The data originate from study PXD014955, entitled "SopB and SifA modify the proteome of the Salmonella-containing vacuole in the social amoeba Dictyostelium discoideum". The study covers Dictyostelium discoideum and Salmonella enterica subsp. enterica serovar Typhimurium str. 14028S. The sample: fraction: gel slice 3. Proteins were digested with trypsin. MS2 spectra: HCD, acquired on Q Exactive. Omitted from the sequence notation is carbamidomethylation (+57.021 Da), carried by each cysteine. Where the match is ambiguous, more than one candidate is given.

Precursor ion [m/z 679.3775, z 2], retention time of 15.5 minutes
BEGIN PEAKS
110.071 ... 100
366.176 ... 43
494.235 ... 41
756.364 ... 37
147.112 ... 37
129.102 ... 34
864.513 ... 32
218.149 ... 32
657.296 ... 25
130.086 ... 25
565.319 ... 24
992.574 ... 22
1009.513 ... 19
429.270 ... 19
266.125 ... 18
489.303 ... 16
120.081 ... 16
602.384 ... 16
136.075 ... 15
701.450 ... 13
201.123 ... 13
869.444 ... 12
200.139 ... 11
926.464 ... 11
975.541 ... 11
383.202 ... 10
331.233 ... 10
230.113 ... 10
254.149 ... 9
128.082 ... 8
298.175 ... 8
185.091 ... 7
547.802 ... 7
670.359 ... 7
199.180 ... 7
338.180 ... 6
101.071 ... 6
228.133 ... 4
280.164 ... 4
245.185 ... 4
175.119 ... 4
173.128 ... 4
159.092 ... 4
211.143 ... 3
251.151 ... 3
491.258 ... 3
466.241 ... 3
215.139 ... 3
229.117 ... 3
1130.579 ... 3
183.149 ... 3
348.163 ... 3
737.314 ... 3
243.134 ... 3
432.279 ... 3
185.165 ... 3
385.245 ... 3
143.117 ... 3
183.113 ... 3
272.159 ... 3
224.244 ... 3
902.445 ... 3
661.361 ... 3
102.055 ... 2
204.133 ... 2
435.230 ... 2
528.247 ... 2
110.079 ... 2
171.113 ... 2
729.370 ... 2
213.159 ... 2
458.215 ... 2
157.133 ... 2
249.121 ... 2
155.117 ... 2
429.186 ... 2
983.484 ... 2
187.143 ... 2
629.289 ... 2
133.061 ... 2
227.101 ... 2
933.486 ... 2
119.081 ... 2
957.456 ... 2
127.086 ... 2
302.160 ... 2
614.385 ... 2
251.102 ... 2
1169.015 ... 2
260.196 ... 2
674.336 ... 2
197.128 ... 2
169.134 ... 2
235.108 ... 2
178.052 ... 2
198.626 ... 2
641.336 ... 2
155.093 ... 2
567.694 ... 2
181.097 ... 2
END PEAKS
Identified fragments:
immonium Q	101.071
immonium H	110.071
y1-H2O+	129.102
y1-NH3+	130.086
immonium Y	136.075
LG-CO internal	143.117
y1+	147.112
LG internal	171.113
VL-CO internal	185.165
TL-CO internal	187.143
TL-H2O internal	197.128
y2-H2O+	200.139
a2+	201.123
VL internal	213.159
TL internal	215.139
y2+	218.149
b2+	229.117
IH internal	251.151
LGT-H2O internal	254.149
HQ internal	266.125
LGT internal	272.159
y3+	331.233
a3+	338.180
b3-H2O+	348.163
b3+	366.176
LGTL internal	385.245
HQY internal	429.186
y4+	432.279
b7++	435.230
a4+	466.241
y5+	489.303
b4+	494.235
y10++	565.319
y6+	602.384
b5+	657.296
y7+	701.450
b6+	756.364
y8+	864.513
b7+	869.444
b8+	926.464
y9-NH3+	975.541
y9+	992.574
b9-H2O+	1009.513
Possible identities:
1. [Formyl]-SIHQYVLGTLAK, 85%
Mods: formylation on the N-terminus; Calculated mass: 1356.7402 Da; Precursor mass error: +0.2 ppm; Cleavages seen: 10 of 11; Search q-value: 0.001; Taxon: Dictyostelium discoideum; Residues whose order the peaks leave open: S1-I2